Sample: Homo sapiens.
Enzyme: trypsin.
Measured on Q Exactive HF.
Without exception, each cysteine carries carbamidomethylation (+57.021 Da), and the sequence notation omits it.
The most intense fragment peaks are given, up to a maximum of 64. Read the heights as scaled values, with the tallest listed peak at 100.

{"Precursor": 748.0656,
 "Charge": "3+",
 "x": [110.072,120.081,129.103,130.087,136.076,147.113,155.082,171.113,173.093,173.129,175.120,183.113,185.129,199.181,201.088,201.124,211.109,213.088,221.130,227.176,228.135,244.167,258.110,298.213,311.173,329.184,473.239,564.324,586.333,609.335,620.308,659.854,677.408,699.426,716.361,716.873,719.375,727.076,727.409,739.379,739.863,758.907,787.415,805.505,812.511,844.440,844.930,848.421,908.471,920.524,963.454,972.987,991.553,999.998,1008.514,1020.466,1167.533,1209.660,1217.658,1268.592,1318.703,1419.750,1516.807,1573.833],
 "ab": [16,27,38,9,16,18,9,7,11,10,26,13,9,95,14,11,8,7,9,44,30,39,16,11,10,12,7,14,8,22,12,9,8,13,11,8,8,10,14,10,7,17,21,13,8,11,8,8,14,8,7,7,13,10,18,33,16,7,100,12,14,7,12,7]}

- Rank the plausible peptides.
  IIAEGANGPTTPEADKIFLER
How sure: very high, 99%

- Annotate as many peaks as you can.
  1217.66 -> y10, 199.18 -> a2, 227.18 -> b2, 120.08 -> F immonium, 175.12 -> y1, 609.34 -> y10++, 787.42 -> y14++, 1008.51 -> y19++, 758.91 -> y13++, 258.11 -> int(AEG), 564.32 -> y4, 908.47 -> y17++, 1318.70 -> y11, 201.09 -> int(AE), 805.51 -> y6, 991.55 -> y8, 1516.81 -> y13, 844.44 -> y15++, 298.21 -> b3, 173.09 -> int(AE-CO), 1000.00 -> y19-NH3++, 659.85 -> y11++, 155.08 -> int(GP), 185.13 -> int(IA), 677.41 -> y5, 920.52 -> y7, 1573.83 -> y14, 1419.75 -> y12, 972.99 -> y18++

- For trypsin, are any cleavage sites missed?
  1 found, after K16.